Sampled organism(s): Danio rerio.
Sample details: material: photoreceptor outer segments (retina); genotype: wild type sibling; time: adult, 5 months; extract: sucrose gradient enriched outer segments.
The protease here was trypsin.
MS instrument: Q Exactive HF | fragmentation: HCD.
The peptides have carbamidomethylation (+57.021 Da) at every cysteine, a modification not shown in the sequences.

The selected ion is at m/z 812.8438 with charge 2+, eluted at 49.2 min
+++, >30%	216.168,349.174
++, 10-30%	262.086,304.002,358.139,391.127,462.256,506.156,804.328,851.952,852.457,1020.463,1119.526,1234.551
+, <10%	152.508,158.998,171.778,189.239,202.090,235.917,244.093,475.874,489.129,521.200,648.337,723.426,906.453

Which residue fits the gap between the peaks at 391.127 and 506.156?
The gap amounts to 115.029; the matching residue is aspartate (D) at residue mass 115.027.

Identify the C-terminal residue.
K (lysine).

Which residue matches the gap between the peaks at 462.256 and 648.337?
The separation is 186.081, consistent with tryptophan (W) at residue mass 186.079.

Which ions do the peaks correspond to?
ion	m/z
y3+ +SDK	349.174
y4+ +I	462.256
y5+ +W	648.337
y8+ +NEE	1020.463
y9+ +V	1119.526
y10+ +D	1234.551
b2+ +M(+15.99)N	262.086
b3+ +E	391.127
b4+ +D	506.156
b4-NH3+	489.129
precursor-NH3++	804.328
internal NE	244.093

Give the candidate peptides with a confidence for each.
1) M(+15.99)NEDVNEEWISDK - 0.99